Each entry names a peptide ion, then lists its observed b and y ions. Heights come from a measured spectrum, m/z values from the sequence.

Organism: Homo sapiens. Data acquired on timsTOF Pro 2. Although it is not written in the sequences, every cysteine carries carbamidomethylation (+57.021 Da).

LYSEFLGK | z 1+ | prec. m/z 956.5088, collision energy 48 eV
317.218	40	y3
364.187	77	b3
464.287	91	y4
680.361	100	y6
753.382	48	b6
810.403	23	b7

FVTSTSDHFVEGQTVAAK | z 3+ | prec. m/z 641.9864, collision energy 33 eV
289.187	34	y3
489.303	33	y5
593.814	22	y11++
674.383	23	y7
694.844	28	y13++
803.426	15	y8
839.408	100	y16++
875.389	15	b8
888.942	41	y17++
902.494	20	y9
1049.563	6	y10
1186.621	28	y11

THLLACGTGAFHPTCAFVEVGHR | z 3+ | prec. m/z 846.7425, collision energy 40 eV
352.198	89	b3
465.282	54	b4
468.268	38	y4
536.319	49	b5
588.285	87	y10++
597.310	68	y5
636.811	100	y11++
696.350	44	b6
696.379	37	y6
814.394	22	y14++
843.447	24	y7
848.390	50	b16++
854.419	49	b8
893.428	48	y16++
914.484	54	y8
921.924	40	b17++
921.939	64	y17++
982.477	62	b10
1001.954	56	y18++
1037.473	59	y19++
1074.515	5	y9
1094.015	63	y20++
1129.546	29	b11
1150.557	55	y21++
1272.615	56	y11
1556.743	27	y13

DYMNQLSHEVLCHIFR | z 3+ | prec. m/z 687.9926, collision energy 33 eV
279.098	80	b2
366.684	67	y5++
410.138	84	b3
435.271	48	y3
524.181	55	b4
559.732	94	b9++
572.330	85	y4
605.811	86	y9++
652.240	57	b5
705.869	100	y11++
732.361	39	y5
765.324	37	b6
769.898	91	y12++
826.920	51	y13++
845.445	41	y6
892.440	64	y14++
944.513	65	y7
973.972	52	y15++
1073.556	41	y8
1210.615	54	y9
1297.647	41	y10

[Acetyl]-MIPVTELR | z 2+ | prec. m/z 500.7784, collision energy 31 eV
288.203	14	y2
417.246	23	y3
518.293	38	y4
617.362	23	y5
714.414	100	y6
827.499	13	y7

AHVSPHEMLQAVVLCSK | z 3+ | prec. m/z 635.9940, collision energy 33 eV
209.103	23	b2
308.172	28	b3
315.161	36	b6++
379.683	100	b7++
394.175	54	y3
395.204	44	b4
445.203	48	b8++
492.257	35	b5
501.745	76	b9++
507.260	90	y4
565.774	28	b10++
601.293	96	b11++
606.328	55	y5
629.315	34	b6
639.333	8	y11++
650.827	38	b12++
700.361	13	b13++
705.396	62	y6
707.863	34	y12++
756.389	69	y13++
756.903	47	b14++
758.358	24	b7
776.433	7	y7
799.905	43	y14++
836.919	44	b15++
849.439	45	y15++
889.398	44	b8
904.492	27	y8
1002.483	26	b9
1017.576	38	y9
1130.541	23	b10
1148.617	29	y10
1277.659	24	y11

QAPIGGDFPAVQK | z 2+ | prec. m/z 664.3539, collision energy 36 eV
374.240	28	y3
542.330	100	y5
689.398	74	y6
804.425	35	y7
861.446	39	y8
918.468	84	y9
1031.552	22	y10
1128.605	36	y11

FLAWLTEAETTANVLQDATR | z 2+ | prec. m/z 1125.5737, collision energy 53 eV
332.197	57	b3
462.231	34	y4
703.373	100	y6
802.442	67	y7
932.488	54	b8
1088.569	52	y10
1189.617	30	y11
1518.740	34	y14

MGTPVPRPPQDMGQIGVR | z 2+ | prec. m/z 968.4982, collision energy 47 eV
486.238	64	b5
739.392	100	b7
760.413	100	y7
1003.499	92	y9
1176.583	56	b11
1197.604	60	y11

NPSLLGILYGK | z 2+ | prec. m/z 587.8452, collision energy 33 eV
204.134	62	y2
299.135	56	b3
367.198	52	y3
480.282	69	y4
525.303	53	b5
593.366	41	y5
650.387	100	y6
763.471	68	y7
876.555	35	y8
963.587	33	y9